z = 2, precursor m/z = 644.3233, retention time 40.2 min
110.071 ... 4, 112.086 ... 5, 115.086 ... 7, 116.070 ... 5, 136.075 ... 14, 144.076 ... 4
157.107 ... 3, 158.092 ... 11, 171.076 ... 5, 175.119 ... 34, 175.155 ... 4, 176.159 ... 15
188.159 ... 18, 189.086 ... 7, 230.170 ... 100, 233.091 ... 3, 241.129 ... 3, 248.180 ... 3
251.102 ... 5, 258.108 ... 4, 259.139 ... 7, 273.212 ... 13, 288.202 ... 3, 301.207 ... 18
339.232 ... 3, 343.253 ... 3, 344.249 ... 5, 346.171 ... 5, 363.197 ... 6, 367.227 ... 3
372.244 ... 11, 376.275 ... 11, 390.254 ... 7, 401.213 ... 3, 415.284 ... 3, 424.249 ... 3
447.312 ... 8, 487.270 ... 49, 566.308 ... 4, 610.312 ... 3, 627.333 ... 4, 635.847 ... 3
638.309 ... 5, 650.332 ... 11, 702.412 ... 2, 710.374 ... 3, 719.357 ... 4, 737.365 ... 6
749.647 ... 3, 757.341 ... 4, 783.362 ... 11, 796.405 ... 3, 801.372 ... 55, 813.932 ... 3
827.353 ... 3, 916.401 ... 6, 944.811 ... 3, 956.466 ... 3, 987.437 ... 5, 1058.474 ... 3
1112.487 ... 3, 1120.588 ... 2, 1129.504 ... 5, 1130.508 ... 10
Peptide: [TMT6plex]-AAN[Deamidated]YSSTSTR 99%
Modified residues: a TMT 6/10/11-plex tag on the N-terminus and deamidation on N3
Chemical formula: C50[13C]4H87N14[15N]O21
Calculated mass: 1286.6305 Da
Precursor error: +1.2 ppm
Intensity explained: 69%
Bond coverage: 7 of 9
Order not shown by the fragments: S6-T7, S8-T9
Matched peaks: 112.086 = immonium R-NH3, 136.075 = immonium Y, 157.107 = y(1)-H2O, 158.092 = y(1)-NH3, 171.076 = int. ST-H2O, 175.119 = y(1), 189.086 = int. ST, 230.170 = whole tag, 233.091 = int. YS-H2O, 251.102 = int. YS, 259.139 = y(2)-NH3, 273.212 = a(1), 301.207 = b(1), 344.249 = a(2), 346.171 = y(3)-NH3, 363.197 = y(3), 372.244 = b(2), 487.270 = b(3), 638.309 = y(6), 650.332 = b(4), 719.357 = b(5)-H2O, 737.365 = b(5), 783.362 = y(7)-H2O, 801.372 = y(7), 916.401 = y(8), 987.437 = y(9)

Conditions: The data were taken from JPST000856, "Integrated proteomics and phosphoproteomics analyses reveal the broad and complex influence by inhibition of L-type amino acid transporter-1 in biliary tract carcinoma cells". The sample under study is from Homo sapiens. The sample: strain: KKU-213; material: biliary tract cancer cells; extract: whole proteome. The digesting enzyme was trypsin. The mass spectrometer used for acquisition was Q Exactive.